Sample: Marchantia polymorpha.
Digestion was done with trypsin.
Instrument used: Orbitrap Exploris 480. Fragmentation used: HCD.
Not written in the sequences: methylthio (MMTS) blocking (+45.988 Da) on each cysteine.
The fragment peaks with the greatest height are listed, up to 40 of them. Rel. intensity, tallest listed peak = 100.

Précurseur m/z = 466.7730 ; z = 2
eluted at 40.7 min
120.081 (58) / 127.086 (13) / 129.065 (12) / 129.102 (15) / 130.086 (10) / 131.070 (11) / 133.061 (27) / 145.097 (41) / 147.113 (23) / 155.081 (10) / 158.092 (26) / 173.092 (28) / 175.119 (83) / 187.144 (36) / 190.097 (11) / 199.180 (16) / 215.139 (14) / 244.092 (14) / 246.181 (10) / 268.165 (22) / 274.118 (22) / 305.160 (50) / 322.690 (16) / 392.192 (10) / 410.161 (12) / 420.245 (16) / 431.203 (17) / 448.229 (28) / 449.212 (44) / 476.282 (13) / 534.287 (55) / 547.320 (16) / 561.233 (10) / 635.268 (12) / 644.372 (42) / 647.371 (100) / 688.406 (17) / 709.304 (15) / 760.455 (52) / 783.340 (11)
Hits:
- ATILNSSVK, near certain
Modified residues: none | Molecular formula: C40H73N11O14 | Monoisotopic mass: 931.5338 Da | Error: -2.6 ppm | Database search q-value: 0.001 | Precursor neutral mass: 931.531 Da | Order not fixed by the main ion series: A1-T2
Matched peaks: 129.102 [y1-18]; 130.086 [y1-17]; 145.097 [a2]; 147.113 [y1]; 155.081 [b2-18]; 173.092 [b2]; 246.181 [y2]; 268.165 [b3-18]; 420.245 [y4]; 534.287 [y5]; 647.371 [y6]; 760.455 [y7]